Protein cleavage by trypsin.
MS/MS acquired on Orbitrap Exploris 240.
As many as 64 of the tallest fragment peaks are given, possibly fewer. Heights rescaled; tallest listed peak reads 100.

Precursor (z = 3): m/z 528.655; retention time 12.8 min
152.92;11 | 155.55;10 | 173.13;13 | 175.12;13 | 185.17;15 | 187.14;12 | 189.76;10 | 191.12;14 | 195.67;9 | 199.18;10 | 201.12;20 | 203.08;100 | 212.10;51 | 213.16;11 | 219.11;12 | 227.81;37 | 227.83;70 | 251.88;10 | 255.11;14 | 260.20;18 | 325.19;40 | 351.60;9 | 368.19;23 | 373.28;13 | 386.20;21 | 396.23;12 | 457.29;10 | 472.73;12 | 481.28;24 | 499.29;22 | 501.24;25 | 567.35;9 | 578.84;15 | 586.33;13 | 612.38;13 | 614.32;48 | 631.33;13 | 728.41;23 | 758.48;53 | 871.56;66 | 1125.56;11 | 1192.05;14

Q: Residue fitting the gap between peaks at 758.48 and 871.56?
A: The gap equals 113.08 and corresponds to leucine or isoleucine (L/I), which has a residue mass of 113.08.

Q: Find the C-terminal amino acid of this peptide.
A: Residue: lysine (K).

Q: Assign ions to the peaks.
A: 260.20 y2 +LK; 373.28 y3 +I; 187.14 y3(2+); 758.48 y7; 871.56 y8 +L; 219.11 b2 +FA; 501.24 b5 +APN; 614.32 b6 +L; 191.12 a2; 586.33 a6; 325.19 internal PNL; 386.20 internal LGNT; 396.23 internal APNL

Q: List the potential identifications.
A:
  FAAPNLVLGNTIILK, almost certain, 99%

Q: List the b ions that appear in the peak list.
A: b2, b5 and b6.

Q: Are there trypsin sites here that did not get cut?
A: The peptide contains none.